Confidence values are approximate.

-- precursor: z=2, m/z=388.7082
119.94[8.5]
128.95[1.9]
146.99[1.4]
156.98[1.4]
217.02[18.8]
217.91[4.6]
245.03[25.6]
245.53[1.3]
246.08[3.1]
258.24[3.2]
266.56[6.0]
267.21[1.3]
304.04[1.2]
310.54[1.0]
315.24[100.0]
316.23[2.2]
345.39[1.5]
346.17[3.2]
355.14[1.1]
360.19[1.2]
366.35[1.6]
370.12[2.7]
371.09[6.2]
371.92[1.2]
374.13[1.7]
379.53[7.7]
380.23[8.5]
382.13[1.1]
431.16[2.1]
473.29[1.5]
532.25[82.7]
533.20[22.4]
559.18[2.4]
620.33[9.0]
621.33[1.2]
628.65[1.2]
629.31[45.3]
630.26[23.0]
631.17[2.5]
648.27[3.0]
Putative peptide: QSETLAK 30% or SEVSQVK 25% or something unlisted 45%
Different peptides fit this precursor.
Fragment assignments for the first candidate: 217.02 y4++, 648.27 y6, 559.18 b5

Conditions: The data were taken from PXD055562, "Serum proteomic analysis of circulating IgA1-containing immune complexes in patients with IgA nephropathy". Species sampled: Homo sapiens. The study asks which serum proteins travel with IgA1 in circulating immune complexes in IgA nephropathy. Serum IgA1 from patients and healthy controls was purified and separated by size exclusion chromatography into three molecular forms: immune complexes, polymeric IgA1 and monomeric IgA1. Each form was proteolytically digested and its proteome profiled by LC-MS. Experimental condition: material: blood serum; extract: monomeric IgA1 fraction. The peptides come from proteins digested with trypsin. Instrument | LTQ Orbitrap Velos. Expect fragment mass errors of up to 0.5 m/z.